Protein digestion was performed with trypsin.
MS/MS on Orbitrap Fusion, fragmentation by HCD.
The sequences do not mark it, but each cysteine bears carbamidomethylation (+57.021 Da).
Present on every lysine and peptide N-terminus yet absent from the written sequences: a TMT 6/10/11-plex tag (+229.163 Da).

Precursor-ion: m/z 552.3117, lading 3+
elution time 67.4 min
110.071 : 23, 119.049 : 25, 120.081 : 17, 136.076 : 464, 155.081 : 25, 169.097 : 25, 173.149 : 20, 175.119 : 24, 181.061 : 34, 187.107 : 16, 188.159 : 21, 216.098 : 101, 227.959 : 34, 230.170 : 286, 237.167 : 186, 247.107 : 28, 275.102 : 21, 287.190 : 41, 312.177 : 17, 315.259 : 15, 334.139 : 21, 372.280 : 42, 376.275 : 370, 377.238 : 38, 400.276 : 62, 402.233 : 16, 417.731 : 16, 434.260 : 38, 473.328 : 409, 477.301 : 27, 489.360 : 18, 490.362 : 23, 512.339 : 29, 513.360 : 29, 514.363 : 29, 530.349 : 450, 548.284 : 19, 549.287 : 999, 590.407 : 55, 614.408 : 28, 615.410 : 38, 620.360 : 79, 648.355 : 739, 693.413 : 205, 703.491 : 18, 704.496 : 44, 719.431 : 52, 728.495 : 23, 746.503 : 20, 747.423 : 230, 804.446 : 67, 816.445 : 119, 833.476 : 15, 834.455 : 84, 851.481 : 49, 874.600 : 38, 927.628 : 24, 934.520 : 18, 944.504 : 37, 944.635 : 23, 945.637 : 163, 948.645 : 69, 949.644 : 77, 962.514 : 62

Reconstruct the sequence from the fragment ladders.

Charge 3+ and m/z 552.3117 put the neutral mass of the precursor at 1653.913 Da.

y series, reading in from the C-terminus, initial value water plus a proton (19.018):
y1 376.275: +357.257 = K(+229.16)
y2 473.328: +97.053 = P
y3 530.349: +57.021 = G
y4 693.413: +163.064 = Y
Delta (MH+ - last y): 961.51 = an unassigned stretch

b ions read from the N-terminal end; the starting point is a proton (1.007):
b1 377.238: +376.231 = F with the terminal +229.16
b2 434.260: +57.022 = G
b3 549.287: +115.027 = D
b4 648.355: +99.068 = V
b5 747.423: +99.068 = V
b6 834.455: +87.032 = S
b7 962.514: +128.059 = Q

The peptide comes out as FGDVVSQYGPK, calculated mass 1653.913 Da.

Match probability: 0.99
Peak labels: 549.287 (b3), 648.355 (b4), 136.076 (immonium Y), 530.349 (y3), 473.328 (y2), 376.275 (y1), 230.170 (whole tag), 747.423 (b5), 693.413 (y4), 237.167 (y2^2), 816.445 (b6-H2O), 216.098 (internal SQ), 834.455 (b6), 620.360 (a4), 804.446 (y5-NH3), 962.514 (b7), 719.431 (a5), 377.238 (b1), 434.260 (b2), 944.504 (b7-H2O), 512.339 (y3-H2O), 169.097 (internal VS-H2O), 155.081 (internal GP), 934.520 (a7), 120.081 (immonium F), 187.107 (internal VS)